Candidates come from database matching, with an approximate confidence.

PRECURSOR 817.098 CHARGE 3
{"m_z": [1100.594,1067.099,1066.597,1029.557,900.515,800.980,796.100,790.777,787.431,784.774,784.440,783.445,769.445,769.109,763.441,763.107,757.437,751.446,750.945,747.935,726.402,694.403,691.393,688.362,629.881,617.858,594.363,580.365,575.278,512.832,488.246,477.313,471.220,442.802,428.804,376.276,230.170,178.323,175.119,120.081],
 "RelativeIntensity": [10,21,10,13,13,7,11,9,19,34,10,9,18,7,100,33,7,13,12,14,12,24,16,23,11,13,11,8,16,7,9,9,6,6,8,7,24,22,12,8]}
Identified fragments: 175.119: y1, 230.170: intact tag, 471.220: y4-17, 488.246: y4, 575.278: y5, 688.362: y6, 726.402: b9-98(2+), 784.440: parent-98(3+), 787.431: y7, 900.515: y8, 1029.557: y9, 1100.594: y10
Top hit: (+229.16)-M(+15.99)K(+229.16)TIS(+79.97)AYAELVISPSER
Probability correct: 75%
Could also be: (+229.16)-M(+15.99)K(+229.16)T(+79.97)ISAYAELVISPSER [20%]
Protein match: Titin (Ttn, A2ASS6)

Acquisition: The sample was obtained from Mus musculus. Experimental condition: strain: C57BL/6J; material: quadriceps muscle; extract: TiO2 phosphopeptide enrichment (acetyl-lysine flow-through); sex: male; mixed groups: young, aged, aged + Corylin, pooled reference. Protease used: trypsin. Spectra were acquired on Orbitrap Fusion Lumos.